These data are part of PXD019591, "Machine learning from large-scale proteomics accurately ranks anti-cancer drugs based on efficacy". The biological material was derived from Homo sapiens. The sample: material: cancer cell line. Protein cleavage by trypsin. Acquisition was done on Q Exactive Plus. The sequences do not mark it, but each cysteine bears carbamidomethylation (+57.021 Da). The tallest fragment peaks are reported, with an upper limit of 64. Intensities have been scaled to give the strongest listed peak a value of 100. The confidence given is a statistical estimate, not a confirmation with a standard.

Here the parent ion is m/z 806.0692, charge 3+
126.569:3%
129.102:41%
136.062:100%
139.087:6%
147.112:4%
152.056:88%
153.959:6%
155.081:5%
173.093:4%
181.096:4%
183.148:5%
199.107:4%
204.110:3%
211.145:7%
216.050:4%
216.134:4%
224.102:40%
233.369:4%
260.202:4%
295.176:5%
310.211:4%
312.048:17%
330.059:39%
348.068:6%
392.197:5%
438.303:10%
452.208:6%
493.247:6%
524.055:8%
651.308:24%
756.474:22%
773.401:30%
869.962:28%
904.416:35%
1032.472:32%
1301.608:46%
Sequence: S(+79.97)PGVEKPIVKPTAGAGPQETNMK, probability 90%
PTMs: phosphorylation on S1 | Chemical formula: C101H171N28O36PS | Calculated monoisotopic mass: 2415.1869 Da | Mass error: -0.5 ppm | Intensity explained: 47% | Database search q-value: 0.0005 | Source protein: Putative Polycomb group protein ASXL2 (ASXL2, Q76L83) | Measured neutral mass: 2415.186 Da | Stretches of unproven order: S1-K6, P7-K10, P11-A13, G14-A15, G16-E19, N21-M22
Interpreted peaks: 129.10 is y1-H2O+, 147.11 is y1+, 224.10 is b3-H3PO4+, 310.21 is internal PIV, 392.20 is y3+, 438.30 is internal KPIV, 452.21 is b5-H3PO4+, 493.25 is y4+, 651.31 is y13++, 773.40 is parent-H3PO4+++, 869.96 is y17++, 904.42 is y8+, 1032.47 is y10+, 1301.61 is y13+